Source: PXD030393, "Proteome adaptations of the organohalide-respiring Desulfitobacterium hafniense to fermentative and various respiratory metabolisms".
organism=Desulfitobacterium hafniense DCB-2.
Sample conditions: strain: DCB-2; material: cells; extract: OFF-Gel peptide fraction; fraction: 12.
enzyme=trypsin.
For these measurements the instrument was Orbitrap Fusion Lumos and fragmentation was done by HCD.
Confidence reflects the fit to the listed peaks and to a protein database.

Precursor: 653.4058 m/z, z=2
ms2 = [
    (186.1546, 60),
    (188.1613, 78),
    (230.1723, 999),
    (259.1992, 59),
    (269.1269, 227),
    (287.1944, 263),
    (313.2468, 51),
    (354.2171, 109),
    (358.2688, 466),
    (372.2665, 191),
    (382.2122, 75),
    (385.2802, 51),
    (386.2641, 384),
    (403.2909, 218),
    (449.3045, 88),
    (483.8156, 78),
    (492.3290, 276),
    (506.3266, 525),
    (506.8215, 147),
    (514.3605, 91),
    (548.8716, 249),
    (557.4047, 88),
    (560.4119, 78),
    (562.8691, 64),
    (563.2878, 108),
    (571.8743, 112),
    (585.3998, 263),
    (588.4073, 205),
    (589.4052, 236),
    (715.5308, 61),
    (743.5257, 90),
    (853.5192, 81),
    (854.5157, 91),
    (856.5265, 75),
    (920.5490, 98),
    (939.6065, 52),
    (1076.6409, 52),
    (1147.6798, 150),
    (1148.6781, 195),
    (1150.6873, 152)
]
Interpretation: [TMT6plex]-GVK[TMT6plex]PGNLY 99%
Modifications: a TMT 6/10/11-plex tag on the N-terminus and a TMT 6/10/11-plex tag on K3
Molecular formula: C55[13C]8H102N12[15N]2O15
Calculated monoisotopic mass: 1304.7858 Da
Mass error: +8.6 ppm
Matched intensity: 51%
Backbone bonds with an ion: 6 of 7
Organism: Desulfitobacterium hafniense
Peptide ends: one end was not made by the enzyme
Order not fixed by the main ion series: P4-G5
Labelled peaks:
563.2878  y5
920.5490  y6
287.1944  b1
386.2641  b2
743.5257  b3
449.3045  b5 2+
506.3266  b6 2+
562.8691  b7 2+
259.1992  a1
358.2688  a2
715.5308  a3
269.1269  internal PGN
382.2122  internal PGNL
230.1723  cleaved tag